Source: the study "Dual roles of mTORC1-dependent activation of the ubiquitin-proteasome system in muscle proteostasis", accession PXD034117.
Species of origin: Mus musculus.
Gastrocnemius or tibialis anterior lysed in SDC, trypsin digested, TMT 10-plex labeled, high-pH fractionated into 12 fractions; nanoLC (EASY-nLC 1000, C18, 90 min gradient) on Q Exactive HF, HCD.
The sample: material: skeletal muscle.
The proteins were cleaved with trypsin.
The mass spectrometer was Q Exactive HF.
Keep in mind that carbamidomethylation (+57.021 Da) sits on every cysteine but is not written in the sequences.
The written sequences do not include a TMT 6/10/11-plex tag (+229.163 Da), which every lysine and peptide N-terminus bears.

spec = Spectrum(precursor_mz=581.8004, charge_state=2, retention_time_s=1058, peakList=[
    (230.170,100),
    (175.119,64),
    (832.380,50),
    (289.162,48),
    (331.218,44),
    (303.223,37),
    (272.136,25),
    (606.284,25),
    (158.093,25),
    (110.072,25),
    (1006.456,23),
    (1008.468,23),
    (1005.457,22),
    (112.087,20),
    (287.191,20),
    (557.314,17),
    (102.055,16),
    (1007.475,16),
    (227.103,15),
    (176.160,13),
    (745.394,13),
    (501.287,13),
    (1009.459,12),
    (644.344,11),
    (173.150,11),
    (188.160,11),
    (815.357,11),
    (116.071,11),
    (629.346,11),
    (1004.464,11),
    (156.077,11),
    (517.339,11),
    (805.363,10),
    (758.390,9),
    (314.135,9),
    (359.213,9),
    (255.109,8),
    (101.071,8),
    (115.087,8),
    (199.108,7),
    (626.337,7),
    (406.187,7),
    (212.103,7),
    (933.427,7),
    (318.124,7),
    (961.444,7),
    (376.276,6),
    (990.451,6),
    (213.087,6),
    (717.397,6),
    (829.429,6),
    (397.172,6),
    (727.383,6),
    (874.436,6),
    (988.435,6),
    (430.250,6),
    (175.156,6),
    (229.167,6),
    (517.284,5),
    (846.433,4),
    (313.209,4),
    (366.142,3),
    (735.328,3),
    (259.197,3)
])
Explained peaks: 175.119 (y1+), 289.162 (y2+), 606.284 (y5+), 735.328 (y6+), 832.380 (y7+), 331.218 (b1+), 557.314 (b3+), 644.344 (b4+), 745.394 (b5+), 874.436 (b6+), 158.093 (y1-NH3+), 272.136 (y2-NH3+), 815.357 (y7-NH3+), 626.337 (b4-H2O+), 727.383 (b5-H2O+), 303.223 (a1+), 717.397 (a5+), 199.108 (int. PE-CO), 227.103 (int. PE), 314.135 (int. PES), 102.055 (immonium E), 112.087 (immonium R-NH3), 230.170 (whole tag)
Proposed peptide: TPESTENR
Match confidence: confident, 99%
Not ruled out: none close
Elemental formula: C44[13C]4H80N13[15N]O19 | Mass error: +2.9 ppm | Cleavages seen: 7 of 7 | Source protein: Protein PRRC2C (Prrc2c, Q3TLH4) | Position in protein: 358-365 | Observed mass: 1161.586 Da
Likely also present: EAAQEACR (2+, m/z 582.29): 406.187 (y3+), 430.250 (b2+), 501.287 (b3+), 629.346 (b4+), 758.390 (b5+), 805.363 (y7+), 829.429 (b6+)